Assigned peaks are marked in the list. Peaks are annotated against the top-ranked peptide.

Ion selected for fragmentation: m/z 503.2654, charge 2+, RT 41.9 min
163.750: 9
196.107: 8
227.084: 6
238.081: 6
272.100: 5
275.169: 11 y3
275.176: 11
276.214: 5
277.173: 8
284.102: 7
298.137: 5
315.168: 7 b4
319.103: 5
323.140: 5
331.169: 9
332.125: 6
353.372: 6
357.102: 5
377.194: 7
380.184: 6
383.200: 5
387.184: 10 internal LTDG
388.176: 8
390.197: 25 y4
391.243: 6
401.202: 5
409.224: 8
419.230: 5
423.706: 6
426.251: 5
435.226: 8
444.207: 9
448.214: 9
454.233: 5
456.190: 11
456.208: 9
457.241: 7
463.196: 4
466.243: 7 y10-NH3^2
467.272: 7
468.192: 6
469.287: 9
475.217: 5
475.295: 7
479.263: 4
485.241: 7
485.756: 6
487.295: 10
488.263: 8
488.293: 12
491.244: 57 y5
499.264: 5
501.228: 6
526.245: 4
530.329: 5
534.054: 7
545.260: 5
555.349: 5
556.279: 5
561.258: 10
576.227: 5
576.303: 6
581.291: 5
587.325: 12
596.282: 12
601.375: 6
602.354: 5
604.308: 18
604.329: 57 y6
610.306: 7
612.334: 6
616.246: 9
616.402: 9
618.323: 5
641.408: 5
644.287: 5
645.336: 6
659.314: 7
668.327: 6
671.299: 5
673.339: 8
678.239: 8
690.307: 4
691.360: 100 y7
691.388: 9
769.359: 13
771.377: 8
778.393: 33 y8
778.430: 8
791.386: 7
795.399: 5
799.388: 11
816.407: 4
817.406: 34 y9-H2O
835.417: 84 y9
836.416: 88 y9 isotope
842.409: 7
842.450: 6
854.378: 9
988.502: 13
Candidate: GLGSSLTDGAK 0.99
Mods: none
Molecular formula: C41H72N12O17
Calculated monoisotopic mass: 1004.5138 Da
Matched intensity: 45%
Bond coverage: 7 of 10
Protein match: Putative cell signaling protein (SPAC32A11.02c, Q10327)
Protein's organism: Schizosaccharomyces pombe
Observed mass: 1004.516 Da
Order taken from the database: G1-L2, G9-K11

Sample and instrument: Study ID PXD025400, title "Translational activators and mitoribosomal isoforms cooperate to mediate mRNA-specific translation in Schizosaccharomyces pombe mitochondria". Sample organism: Schizosaccharomyces pombe 927. Anti-cMyc immunoprecipitation from mitochondria (Mg2+), short SDS-PAGE migration, Coomassie staining, in-gel trypsin digestion; nanoElute C18 Aurora column 100 min gradient, timsTOF Pro PASEF DDA, m/z 100-1700. The proteins had been digested by trypsin. The measurements were made on timsTOF Pro.